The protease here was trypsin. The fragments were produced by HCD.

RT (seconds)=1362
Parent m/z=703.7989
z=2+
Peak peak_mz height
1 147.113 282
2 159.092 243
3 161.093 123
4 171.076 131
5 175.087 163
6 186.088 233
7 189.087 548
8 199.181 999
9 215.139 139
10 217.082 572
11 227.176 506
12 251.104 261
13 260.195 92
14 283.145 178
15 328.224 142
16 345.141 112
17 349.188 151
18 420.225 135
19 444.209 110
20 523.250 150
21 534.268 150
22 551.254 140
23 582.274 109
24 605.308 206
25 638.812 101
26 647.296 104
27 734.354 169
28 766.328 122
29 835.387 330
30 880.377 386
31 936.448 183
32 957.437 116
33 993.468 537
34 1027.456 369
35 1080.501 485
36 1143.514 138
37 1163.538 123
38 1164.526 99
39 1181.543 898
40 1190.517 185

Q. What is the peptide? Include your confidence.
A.
1. SEYFNNENFDK, 99%

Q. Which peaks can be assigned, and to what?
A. y1 at 147.113; a2 at 189.087; b2 at 217.082; y4 at 523.250; y6 at 766.328; y7 at 880.377; y8 at 1027.456; y9 at 1190.517

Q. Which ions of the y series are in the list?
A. y1, y4, y6, y7, y8 and y9.